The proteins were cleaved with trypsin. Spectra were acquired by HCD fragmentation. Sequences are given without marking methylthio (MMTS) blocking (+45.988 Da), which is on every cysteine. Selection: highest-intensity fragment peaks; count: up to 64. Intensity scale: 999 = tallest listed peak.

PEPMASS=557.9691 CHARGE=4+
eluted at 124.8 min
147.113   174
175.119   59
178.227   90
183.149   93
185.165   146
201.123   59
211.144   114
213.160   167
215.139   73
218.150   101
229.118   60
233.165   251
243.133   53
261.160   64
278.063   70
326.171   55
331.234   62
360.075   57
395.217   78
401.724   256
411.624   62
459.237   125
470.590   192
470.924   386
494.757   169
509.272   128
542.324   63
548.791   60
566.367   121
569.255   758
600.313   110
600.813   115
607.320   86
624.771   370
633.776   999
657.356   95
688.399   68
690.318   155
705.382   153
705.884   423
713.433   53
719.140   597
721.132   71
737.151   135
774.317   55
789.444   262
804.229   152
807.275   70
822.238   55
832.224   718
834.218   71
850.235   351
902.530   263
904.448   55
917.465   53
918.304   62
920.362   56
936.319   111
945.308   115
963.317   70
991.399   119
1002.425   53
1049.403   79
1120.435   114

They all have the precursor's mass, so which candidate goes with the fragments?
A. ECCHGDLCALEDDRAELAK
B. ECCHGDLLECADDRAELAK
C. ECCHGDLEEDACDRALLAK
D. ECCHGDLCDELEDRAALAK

Candidate B.

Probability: 99%
Marked peaks: 147.11 -> y1 +K | 218.15 -> y2 +A | 331.23 -> y3 +L | 401.72 -> y7^2+ | 917.47 -> y8 +D | 459.24 -> y8^2+ | 494.76 -> y9^2+ +A | 569.26 -> y10^2+ +C | 633.78 -> y11^2+ +E | 690.32 -> y12^2+ +L | 737.15 -> b6 | 850.24 -> b7 +L | 963.32 -> b8 +L | 201.12 -> y2-17 | 624.77 -> y11-18^2+ | 719.14 -> b6-18 | 360.08 -> b6-18^2+ | 832.22 -> b7-18 | 945.31 -> b8-18 | 822.24 -> a7 | 215.14 -> LE-28 internal | 229.12 -> DL internal | 243.13 -> LE internal